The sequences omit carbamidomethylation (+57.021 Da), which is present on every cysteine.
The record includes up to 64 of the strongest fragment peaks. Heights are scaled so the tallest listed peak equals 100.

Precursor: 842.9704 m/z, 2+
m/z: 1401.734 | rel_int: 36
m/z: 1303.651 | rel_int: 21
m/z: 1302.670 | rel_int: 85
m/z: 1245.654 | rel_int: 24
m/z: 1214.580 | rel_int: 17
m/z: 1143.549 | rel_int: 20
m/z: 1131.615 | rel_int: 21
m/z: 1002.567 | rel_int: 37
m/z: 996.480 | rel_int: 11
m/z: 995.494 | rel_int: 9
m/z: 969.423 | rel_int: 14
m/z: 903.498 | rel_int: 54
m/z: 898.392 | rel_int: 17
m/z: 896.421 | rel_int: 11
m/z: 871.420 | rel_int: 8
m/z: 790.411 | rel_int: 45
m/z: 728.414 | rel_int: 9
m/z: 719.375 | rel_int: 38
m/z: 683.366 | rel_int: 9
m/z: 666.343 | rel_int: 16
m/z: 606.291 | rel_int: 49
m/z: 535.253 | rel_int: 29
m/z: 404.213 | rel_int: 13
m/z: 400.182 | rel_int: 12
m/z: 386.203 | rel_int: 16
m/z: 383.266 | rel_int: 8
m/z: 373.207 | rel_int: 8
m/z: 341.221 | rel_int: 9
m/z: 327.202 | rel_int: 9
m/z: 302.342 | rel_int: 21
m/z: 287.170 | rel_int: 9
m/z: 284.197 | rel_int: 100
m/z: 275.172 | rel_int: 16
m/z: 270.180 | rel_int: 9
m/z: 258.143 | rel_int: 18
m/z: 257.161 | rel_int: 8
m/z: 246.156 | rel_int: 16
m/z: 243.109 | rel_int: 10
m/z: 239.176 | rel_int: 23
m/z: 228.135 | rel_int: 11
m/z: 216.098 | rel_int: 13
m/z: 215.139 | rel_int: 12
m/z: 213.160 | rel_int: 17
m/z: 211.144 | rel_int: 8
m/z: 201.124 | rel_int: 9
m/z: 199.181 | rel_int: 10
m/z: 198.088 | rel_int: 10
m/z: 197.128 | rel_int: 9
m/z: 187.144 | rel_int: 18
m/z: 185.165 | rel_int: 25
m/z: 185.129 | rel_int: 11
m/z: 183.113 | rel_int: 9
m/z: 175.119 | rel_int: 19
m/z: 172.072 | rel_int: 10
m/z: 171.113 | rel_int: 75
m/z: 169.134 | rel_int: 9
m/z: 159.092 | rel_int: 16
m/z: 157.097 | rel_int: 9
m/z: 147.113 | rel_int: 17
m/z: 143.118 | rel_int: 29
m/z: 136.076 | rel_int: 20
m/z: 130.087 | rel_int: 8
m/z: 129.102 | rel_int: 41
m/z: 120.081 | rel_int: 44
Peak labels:
ion	m/z
y1	147.11
y2	275.17
y3	404.21
y4	535.25
y5	606.29
y6	719.38
y7	790.41
y8	903.50
y9	1002.57
y10	1131.62
y11	1245.65
y12	1302.67
y13	1401.73
b2	171.11
b3	284.20
b4	383.27
b7	683.37
y1-H2O	129.10
y1-NH3	130.09
y2-H2O	257.16
y2-NH3	258.14
y3-H2O	386.20
b7-NH3	666.34
a2	143.12
VG internal	157.10
GN internal	172.07
LA internal	185.13
VI-CO internal	185.17
VI internal	213.16
IVG internal	270.18
VGNE internal	400.18
ID: AVIVGNEVLALAMEQK (confidence 99%)
Calculated mass: 1683.9229 Da
Error: +2.0 ppm
Residues whose order the peaks leave open: A1-V2

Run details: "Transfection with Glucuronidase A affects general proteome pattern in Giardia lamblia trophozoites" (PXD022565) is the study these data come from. The material is from Giardia duodenalis assemblage B. Conditions of this sample: strain: WBC6; material: trophozoites; genotype: wild type (untransfected); medium: modified TYI-S-33. The peptides come from proteins digested with trypsin. For these measurements the instrument was Q Exactive HF and fragmentation was done by HCD.